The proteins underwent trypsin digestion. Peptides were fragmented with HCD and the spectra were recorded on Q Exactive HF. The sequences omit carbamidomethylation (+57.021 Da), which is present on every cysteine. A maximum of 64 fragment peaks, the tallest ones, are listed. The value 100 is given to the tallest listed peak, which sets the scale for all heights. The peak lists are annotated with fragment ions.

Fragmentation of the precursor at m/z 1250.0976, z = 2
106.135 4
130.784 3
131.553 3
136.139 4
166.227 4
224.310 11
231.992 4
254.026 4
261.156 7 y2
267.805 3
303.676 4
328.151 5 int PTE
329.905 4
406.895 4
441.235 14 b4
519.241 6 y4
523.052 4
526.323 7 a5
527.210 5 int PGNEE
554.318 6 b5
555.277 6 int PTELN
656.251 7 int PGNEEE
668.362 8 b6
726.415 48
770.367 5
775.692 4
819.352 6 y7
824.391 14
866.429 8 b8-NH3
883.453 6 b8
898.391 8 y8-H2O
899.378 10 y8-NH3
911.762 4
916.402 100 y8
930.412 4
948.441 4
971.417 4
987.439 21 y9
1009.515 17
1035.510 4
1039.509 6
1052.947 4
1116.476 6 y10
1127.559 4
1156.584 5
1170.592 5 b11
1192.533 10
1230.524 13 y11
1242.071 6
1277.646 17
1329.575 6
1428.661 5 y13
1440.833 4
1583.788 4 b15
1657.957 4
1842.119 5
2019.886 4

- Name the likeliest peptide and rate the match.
  IPTELNSQSTVVNEAPGNEEENK, 99%

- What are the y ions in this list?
  y2, y4, y7, y8, y9, y10, y11 and y13.